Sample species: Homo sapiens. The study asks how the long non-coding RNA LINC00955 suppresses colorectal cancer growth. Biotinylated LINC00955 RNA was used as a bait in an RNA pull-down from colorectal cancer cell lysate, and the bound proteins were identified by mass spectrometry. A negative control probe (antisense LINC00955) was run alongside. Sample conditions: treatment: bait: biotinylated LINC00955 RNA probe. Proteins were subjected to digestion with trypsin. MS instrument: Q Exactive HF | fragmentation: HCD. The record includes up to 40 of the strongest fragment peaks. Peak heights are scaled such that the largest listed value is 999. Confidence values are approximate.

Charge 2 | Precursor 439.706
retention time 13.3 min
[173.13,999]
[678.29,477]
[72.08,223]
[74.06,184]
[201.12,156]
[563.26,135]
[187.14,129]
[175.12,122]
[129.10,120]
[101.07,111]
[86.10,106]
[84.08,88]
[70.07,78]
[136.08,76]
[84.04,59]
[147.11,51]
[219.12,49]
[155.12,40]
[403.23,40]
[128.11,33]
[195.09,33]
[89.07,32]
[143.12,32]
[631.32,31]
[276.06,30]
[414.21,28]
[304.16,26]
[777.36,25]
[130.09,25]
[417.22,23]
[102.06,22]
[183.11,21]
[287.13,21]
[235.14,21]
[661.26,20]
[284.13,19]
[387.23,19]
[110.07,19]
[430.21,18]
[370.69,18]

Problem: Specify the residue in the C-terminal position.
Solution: Arginine [R].

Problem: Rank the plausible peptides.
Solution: TVDC[Carbamidomethyl]VER 0.99

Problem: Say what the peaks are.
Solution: 72.08 = immonium V | 74.06 = a(1) | 84.04 = immonium E-H2O | 102.06 = immonium E | 173.13 = a(2) | 175.12 = y(1) | 183.11 = b(2)-H2O | 201.12 = b(2) | 276.06 = DC[Carbamidomethyl] internal | 287.13 = y(2)-NH3 | 304.16 = y(2) | 403.23 = y(3) | 563.26 = y(4) | 661.26 = y(5)-NH3 | 678.29 = y(5) | 777.36 = y(6)

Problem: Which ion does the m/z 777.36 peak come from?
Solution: The ion y(6) accounts for m/z 777.36: the last 6 residues (VDCVER), charge 1+.